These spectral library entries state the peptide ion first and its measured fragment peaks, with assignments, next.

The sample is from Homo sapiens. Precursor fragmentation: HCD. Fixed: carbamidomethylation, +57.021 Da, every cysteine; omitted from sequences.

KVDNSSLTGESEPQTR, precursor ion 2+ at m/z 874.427
129.1021 900
129.1114 36
130.0864 35
147.1130 52
175.1186 224 y1
183.1492 118
199.1077 33
200.1750 48 a2
210.1590 44 b2-H2O
226.1183 164 int PQ
228.1703 51 b2
230.0770 45 int DN
249.0521 39
258.1081 44
276.1655 51 y2
313.1498 43
325.1867 46 b3-H2O
327.1669 33 int PQT
343.1982 233 b3
344.1942 35
412.2205 95
440.2126 114 b4-NH3
471.2305 40
484.2498 271 y4-NH3
501.2777 999 y4
527.2451 36 b5-NH3
595.2924 38
614.3063 157
616.3082 118
627.3726 86
631.3141 98 b6
716.3908 42
717.3505 440 y6
726.4113 40
741.3447 80
742.3338 48
759.3652 38
809.8851 100
846.4011 52 y7
856.9100 44
864.8928 42
865.4128 157 p-H2O^2
886.4088 81
889.4448 40
903.4161 696 y8
986.4484 85 y9-H2O
1004.4648 830 y9
1115.4811 40
1117.5493 372 y10
1153.5353 40
1204.5789 512 y11
1247.5846 84 b12
1279.6125 87
1291.6177 299 y12
1303.5645 82
1388.6331 52 y13-NH3
1405.6505 364 y13
1490.6642 36
1502.6864 48 y14-H2O
1503.6477 37 y14-NH3
1520.6768 497 y14
1522.6760 73
1619.7374 110 y15
1620.7650 49
Reliability: 99%

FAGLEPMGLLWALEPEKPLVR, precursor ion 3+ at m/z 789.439
115.0504 100
120.0814 871 imm. F
129.1027 90
143.1183 176 int GL-CO
147.1132 52
153.1026 97
171.1131 137 int GL
175.1197 105 y1
191.1188 375 a2
197.1298 52
201.1061 83 b2-H2O
219.1132 499 b2
227.1041 54 int EP
229.1020 95 int PM
231.1133 102
242.1505 50 int AGL
243.1346 127 int LE
244.0938 188
276.1352 567 b3
286.1230 223 int PMG
300.1570 36 int GLE
302.1508 35
317.1868 41
330.1463 46
340.1336 51
344.1974 41
345.1821 35
361.2254 186
371.2111 216 b4-H2O
387.1707 39
397.1565 108
399.2082 226 int PMGL
419.7587 47 y7^2
473.2409 38
484.3315 198 y4
485.3268 49
510.2400 138
512.2937 103 int PMGLL
553.1389 37
565.3389 37 int PEKPL
612.4240 290 y5
622.1602 40
623.3201 87
696.3831 36
698.3748 101 int PMGLLW
769.4122 39
783.4139 94
810.9825 45 y14^2
838.5179 999 y7
925.0243 293 y16^2
949.5373 46 y8-H2O
967.5657 218 y8
1080.6411 353 y9
1098.4662 36
1151.6847 363 y10
1178.4221 80
1179.4607 38
1337.7734 253 y11
1340.7649 45
1450.8469 97 y12
1453.8713 36
1525.7729 180
1526.7943 226
1527.7512 45
Reliability: 99%